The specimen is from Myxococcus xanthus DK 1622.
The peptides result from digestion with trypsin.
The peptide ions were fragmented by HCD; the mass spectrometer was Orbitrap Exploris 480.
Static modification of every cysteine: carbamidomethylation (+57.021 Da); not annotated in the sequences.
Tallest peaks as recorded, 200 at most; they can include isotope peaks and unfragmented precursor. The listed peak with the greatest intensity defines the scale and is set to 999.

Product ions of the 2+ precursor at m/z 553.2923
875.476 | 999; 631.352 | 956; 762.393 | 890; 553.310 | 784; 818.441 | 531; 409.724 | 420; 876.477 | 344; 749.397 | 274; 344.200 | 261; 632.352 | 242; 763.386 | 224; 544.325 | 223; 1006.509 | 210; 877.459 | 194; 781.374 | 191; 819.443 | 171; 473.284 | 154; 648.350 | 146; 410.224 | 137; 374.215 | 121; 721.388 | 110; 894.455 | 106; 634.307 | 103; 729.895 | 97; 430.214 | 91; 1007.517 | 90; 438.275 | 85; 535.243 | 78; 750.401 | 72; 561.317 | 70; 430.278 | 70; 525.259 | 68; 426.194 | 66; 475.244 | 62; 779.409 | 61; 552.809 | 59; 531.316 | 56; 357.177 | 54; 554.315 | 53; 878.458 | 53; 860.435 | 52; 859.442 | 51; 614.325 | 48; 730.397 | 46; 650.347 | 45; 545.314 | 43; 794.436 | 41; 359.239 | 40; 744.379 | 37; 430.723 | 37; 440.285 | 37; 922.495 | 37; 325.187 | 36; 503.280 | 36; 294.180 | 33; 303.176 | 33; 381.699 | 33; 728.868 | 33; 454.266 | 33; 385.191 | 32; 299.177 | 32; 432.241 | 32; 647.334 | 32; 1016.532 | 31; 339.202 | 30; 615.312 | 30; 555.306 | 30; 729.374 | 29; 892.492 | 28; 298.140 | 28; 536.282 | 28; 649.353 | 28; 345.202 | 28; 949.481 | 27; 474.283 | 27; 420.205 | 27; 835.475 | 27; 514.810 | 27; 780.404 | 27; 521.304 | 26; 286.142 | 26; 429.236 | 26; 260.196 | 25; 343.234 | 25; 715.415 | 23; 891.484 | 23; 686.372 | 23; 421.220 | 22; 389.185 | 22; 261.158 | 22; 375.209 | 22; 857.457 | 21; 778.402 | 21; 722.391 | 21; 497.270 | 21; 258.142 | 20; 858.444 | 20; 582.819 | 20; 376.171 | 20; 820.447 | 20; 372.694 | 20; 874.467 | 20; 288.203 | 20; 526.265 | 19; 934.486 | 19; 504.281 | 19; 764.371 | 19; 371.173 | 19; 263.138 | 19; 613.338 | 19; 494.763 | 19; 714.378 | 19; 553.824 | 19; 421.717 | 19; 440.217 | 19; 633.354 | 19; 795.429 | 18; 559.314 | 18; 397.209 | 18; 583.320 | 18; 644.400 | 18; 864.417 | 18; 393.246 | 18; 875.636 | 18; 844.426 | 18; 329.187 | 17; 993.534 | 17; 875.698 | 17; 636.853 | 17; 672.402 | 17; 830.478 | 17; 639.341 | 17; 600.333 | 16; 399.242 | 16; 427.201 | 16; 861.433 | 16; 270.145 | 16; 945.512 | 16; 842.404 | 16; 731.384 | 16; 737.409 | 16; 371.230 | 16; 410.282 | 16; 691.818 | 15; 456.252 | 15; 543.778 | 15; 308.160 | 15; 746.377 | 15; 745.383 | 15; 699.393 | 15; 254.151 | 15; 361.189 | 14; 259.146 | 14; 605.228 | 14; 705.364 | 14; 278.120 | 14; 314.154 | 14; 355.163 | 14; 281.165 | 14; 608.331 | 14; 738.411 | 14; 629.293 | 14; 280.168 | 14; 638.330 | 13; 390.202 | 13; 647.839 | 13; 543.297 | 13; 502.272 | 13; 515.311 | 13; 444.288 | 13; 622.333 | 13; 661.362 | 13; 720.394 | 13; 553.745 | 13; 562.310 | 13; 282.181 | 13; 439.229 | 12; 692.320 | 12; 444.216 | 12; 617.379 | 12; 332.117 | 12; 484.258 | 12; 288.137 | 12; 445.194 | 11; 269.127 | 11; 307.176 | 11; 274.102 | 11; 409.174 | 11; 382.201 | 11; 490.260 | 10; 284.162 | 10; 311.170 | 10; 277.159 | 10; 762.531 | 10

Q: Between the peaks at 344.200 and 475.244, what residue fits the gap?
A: Difference 131.044, in line with methionine (M) (residue mass 131.040).

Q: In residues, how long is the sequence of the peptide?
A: A total of 10 residues.

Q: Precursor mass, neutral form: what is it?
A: M = (m/z − 1.00728) × 2 = 1104.570 Da.

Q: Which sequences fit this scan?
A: VMLMSAVAQR 90%

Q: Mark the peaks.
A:
258.142	internal-SAV
303.176	y2
307.176	y6-H2O++
344.200	b3
345.202	b3 M+1
372.694	y7-H2O++
374.215	y3
376.171	internal-MLM
381.699	y7++
382.201	y7++ M+1
389.185	internal-MSAV
429.236	y8-H2O++
456.252	y4-NH3
473.284	y4
475.244	b4
494.763	y9-H2O++
544.325	y5
613.338	y6-H2O
614.325	y6-NH3
631.352	y6
632.352	y6 M+1
633.354	y6 M+2
714.378	b7-H2O
744.379	y7-H2O
745.383	y7-H2O M+1
762.393	y7
857.457	y8-H2O
858.444	y8-NH3
875.476	y8
876.477	y8 M+1
1006.509	y9
1007.517	y9 M+1